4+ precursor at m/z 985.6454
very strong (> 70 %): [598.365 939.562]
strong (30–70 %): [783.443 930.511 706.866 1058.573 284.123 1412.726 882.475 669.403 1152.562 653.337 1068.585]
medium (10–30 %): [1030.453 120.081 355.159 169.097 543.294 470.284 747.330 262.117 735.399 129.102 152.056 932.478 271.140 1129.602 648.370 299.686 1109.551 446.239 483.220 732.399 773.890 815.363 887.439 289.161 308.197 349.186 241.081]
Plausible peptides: {"GVNFAEEPM(+15.99)QS(+79.97)DS(+79.97)EDGEEEEAAPADAGAFNAPVINR": "90%"}
Bonds covered: 10 of 35
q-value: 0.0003
Protein: cAMP-dependent protein kinase type II-beta regulatory subunit (PRKAR2B, P31323)
Position in protein: 73-108
Neutral mass: 3938.552 Da
Order not fixed by the main ion series: G1-N3, F4-E7, P8-A22, P23-D25, G27-A28, P32-I34, N35-R36
Interpreted peaks: 289.161 -> y2, 598.365 -> y5, 299.686 -> y5^2, 669.403 -> y6, 783.443 -> y7, 930.511 -> y8, 1058.573 -> y10, 1129.602 -> y11, 1412.726 -> y14, 706.866 -> y14^2, 271.140 -> b3, 747.330 -> b7, 129.102 -> a2, 169.097 -> int AP, 262.117 -> int NF, 284.123 -> int PAD, 355.159 -> int APAD, 483.220 -> int PADAGA, 120.081 -> immonium F

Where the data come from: The sample originates from Homo sapiens. Sample details: material: cancer cell line. Proteolysis: trypsin. Run on Q Exactive Plus.